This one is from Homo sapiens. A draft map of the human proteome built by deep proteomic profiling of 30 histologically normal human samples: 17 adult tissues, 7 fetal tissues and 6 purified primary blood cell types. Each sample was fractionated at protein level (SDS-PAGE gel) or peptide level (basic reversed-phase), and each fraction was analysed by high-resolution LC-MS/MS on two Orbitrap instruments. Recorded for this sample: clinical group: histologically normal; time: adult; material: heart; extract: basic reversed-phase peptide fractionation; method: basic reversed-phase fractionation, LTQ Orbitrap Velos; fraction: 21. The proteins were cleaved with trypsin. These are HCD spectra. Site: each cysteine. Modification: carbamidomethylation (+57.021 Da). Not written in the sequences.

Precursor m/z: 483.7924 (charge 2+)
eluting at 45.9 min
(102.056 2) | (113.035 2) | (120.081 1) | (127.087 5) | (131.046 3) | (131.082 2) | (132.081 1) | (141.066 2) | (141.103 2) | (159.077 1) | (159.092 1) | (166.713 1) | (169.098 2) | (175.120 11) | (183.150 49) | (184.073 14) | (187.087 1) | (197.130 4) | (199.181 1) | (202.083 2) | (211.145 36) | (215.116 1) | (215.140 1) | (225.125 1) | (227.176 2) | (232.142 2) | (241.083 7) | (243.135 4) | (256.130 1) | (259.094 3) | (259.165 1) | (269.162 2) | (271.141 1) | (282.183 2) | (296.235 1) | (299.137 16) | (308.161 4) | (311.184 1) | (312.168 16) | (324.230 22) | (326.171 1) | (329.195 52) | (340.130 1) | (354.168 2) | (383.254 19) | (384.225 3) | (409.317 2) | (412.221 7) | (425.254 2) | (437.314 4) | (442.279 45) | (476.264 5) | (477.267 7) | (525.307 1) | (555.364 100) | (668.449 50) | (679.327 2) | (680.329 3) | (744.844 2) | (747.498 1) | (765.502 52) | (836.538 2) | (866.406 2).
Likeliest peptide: (+43.01)-SAPLLLPGR (0.99)
PTMs: carbamylation on the N-terminus | Molecular formula: C43H75N13O12 | Theoretical neutral mass: 965.5658 Da | Matched intensity: 87%
Peak identities: 131.05 = b1; 141.10 = int. AP-28; 169.10 = int. AP; 175.12 = y1; 183.15 = int. PL-28; 184.07 = b2-18; 199.18 = int. LL-28; 202.08 = b2; 211.15 = int. PL; 215.12 = y2-17; 227.18 = int. LL; 232.14 = y2; 271.14 = a3; 282.18 = int. APL; 299.14 = b3; 311.18 = y3-18; 312.17 = y3-17; 324.23 = int. PLL; 329.20 = y3; 383.25 = y7^2; 384.23 = a4; 412.22 = b4; 425.25 = y4-17; 437.31 = int. PLLL; 442.28 = y4; 525.31 = b5; 555.36 = y5; 668.45 = y6; 765.50 = y7; 836.54 = y8